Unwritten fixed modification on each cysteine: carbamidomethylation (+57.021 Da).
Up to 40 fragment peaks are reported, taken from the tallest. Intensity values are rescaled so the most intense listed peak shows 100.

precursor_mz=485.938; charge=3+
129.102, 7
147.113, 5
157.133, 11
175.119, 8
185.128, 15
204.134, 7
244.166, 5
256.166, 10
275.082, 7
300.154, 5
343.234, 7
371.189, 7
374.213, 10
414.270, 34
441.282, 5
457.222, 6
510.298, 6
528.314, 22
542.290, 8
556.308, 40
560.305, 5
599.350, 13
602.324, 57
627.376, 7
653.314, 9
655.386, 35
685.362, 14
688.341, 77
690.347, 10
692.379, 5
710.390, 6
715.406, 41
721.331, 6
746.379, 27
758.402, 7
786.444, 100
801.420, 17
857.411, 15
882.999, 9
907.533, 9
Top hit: GKAAIDVICNPLGK (0.99)
PTMs: only the fixed ones
Chemical formula: C63H110N18O19S
Share of listed intensity explained: 33%
Bonds covered: 8 of 13
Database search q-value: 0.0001
Protein's organism: Chlamydomonas reinhardtii
What each peak is: 129.102: y1-H2O; 147.113: y1; 204.134: y2; 256.166: int AAI; 300.154: int AID; 414.270: y4; 441.282: b5; 528.314: y5; 556.308: b6; 688.341: y6; 801.420: y7

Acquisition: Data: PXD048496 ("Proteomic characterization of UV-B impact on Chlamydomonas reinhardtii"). The specimen is from Chlamydomonas reinhardtii. The sample: material: cells, membrane-enriched pellet; treatment: control (UV-B blocked); time: 16 h; medium: High Salt Medium. The protease used was trypsin. Instrument for these spectra: Q Exactive HF.